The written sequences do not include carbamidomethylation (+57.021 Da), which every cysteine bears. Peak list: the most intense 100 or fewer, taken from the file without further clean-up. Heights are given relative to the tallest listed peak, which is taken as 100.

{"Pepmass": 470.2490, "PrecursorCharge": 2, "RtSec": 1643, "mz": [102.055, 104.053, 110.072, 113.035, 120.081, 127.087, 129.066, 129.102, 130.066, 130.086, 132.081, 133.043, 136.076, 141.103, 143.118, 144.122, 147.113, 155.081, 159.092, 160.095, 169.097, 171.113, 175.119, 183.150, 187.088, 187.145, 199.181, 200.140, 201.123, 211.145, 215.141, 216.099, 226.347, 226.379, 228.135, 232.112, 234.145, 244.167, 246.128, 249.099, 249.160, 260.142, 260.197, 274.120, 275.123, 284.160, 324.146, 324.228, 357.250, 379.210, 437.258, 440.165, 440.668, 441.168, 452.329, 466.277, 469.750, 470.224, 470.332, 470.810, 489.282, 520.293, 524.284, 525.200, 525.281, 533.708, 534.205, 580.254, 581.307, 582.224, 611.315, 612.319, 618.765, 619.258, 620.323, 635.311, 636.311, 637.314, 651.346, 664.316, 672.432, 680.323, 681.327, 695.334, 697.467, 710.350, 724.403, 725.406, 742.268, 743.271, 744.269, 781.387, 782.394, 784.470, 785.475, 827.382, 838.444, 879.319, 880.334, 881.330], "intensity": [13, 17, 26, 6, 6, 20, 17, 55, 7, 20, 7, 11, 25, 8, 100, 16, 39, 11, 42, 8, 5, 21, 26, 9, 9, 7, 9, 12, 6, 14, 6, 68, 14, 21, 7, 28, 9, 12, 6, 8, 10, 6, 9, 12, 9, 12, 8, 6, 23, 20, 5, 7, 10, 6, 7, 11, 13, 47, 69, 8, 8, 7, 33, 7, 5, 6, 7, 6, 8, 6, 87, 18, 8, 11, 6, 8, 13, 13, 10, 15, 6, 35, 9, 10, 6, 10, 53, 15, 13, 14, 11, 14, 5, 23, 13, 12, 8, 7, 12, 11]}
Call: TNISSYVR - 99%
Error: +1.4 ppm; Matched intensity: 21%; Bond coverage: 5 of 7; Protein match: Phosphatidate phosphatase LPIN1 (LPIN1, Q14693); Residues: 834-841; Measured neutral mass: 938.483 Da
Ions assigned: 136.076 -> imm(Y) | 175.119 -> y1 | 216.099 -> b2 | 524.284 -> y4 | 611.315 -> y5 | 612.319 -> y5 iso1 | 724.403 -> y6 | 725.406 -> y6 iso1 | 838.444 -> y7

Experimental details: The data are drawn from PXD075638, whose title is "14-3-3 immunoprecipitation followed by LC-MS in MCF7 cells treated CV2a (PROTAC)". Sample origin: Homo sapiens. The sample: strain: MCF7; material: cells; extract: pan-14-3-3 immunoprecipitation. Proteins were proteolysed with trypsin. The mass spectrometer used was Orbitrap Exploris 480, with HCD as the fragmentation method.